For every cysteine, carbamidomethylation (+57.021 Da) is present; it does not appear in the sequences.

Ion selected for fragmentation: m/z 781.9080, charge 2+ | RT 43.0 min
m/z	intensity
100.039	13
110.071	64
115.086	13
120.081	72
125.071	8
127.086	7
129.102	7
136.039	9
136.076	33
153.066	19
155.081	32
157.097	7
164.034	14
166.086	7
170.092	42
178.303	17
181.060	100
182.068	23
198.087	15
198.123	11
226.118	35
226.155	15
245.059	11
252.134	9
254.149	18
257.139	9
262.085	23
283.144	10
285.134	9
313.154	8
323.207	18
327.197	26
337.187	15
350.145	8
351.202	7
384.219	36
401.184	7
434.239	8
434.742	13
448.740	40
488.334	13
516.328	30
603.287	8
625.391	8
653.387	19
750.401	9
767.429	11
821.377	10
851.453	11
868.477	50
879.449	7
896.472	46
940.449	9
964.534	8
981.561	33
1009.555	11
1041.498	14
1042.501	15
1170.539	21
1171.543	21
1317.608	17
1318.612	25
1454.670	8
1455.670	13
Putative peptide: RVFLHNELPQFY
Confidence: about even, 60%
Observed mass: 1561.801 Da
Fragment ions: 120.081 -> Imm-F, 110.071 -> Imm-H, 868.477 -> a7, 896.472 -> b7, 448.740 -> b7++, 384.219 -> b6++, 136.076 -> Imm-Y, 981.561 -> a8, 516.328 -> b4, 653.387 -> b5, 488.334 -> a4, 1009.555 -> b8, 767.429 -> b6, 750.401 -> b6-NH3, 625.391 -> a5, 879.449 -> b7-NH3

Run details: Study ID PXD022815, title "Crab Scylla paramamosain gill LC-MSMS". The sample material stems from Scylla paramamosain. Protease used: trypsin. Measured on Orbitrap Fusion Lumos (HCD).